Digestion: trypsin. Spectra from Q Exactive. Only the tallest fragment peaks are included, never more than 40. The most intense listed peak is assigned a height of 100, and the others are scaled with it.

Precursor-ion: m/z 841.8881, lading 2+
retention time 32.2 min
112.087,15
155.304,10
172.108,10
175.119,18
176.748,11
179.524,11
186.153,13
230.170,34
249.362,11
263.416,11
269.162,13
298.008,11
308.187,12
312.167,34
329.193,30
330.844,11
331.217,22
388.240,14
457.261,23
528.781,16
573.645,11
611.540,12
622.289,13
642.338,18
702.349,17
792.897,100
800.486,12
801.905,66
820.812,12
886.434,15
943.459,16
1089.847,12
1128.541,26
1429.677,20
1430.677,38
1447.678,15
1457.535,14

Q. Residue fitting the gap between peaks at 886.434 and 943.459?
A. Observed difference: 57.025. Matching residue: glycine (G). Residue mass: 57.021.

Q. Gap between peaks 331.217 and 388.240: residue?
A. The step is 57.023; glycine (G) has residue mass 57.021 and matches it.

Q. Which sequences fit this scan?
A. (+229.16)-TGS(+79.97)GQGPSSTGQPGR (99%)

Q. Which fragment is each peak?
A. y1 175.12, y3 329.19, y7 702.35, y9 886.43, y10 943.46, y12 1128.54, b1 331.22, b2 388.24, y3-NH3 312.17, b5-H3PO4 642.34, precursor-H3PO4++ 792.90, imm. R-NH3 112.09, tag ion 230.17

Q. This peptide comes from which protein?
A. Protein AHNAK2 (AHNAK2, Q8IVF2), residues 330 to 344.

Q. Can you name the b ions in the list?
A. b1 and b2.

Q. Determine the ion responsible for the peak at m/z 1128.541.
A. Ion y12 is the peak at m/z 1128.541: the last 12 residues (GQGPSSTGQPGR), charge 1+.

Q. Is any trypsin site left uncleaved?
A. The peptide contains none.